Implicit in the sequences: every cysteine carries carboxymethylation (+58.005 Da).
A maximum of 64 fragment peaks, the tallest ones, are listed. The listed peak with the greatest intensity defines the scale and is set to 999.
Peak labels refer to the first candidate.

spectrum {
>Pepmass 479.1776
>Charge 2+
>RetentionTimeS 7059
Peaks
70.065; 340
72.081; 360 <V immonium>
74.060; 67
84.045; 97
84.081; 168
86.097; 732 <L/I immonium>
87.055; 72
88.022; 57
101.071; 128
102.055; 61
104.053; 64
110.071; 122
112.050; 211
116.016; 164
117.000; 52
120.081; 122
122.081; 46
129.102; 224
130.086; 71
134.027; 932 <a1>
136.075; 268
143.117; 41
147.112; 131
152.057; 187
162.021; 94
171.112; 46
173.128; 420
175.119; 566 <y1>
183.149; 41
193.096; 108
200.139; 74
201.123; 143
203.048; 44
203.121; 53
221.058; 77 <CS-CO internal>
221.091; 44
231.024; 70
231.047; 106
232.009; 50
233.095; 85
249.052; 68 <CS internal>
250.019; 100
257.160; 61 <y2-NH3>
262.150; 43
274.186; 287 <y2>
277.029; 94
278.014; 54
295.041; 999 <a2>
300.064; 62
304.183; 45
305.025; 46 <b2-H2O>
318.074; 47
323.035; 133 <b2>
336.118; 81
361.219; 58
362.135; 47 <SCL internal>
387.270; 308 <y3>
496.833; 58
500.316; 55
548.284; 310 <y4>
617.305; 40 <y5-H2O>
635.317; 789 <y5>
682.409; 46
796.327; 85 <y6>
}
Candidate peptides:
1) CCSCLVR, 99%
PTMs: only the fixed ones; Molecular formula: C35H60N10O15S3; Theoretical neutral mass: 956.3402 Da; Explained intensity: 55%; Backbone bonds with an ion: 6 of 6; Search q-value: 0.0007; Cleavage: one end was not made by the enzyme; Residues the ladder does not order: none

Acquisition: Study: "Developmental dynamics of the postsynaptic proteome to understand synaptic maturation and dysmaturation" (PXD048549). Species listed for the study: Callithrix jacchus and Mus musculus. Conditions of this sample: health: normal; time: adult; extract: postsynaptic density fraction. Protein digestion was performed with trypsin. The peptide ions were fragmented by HCD; the mass spectrometer was Q Exactive HF-X.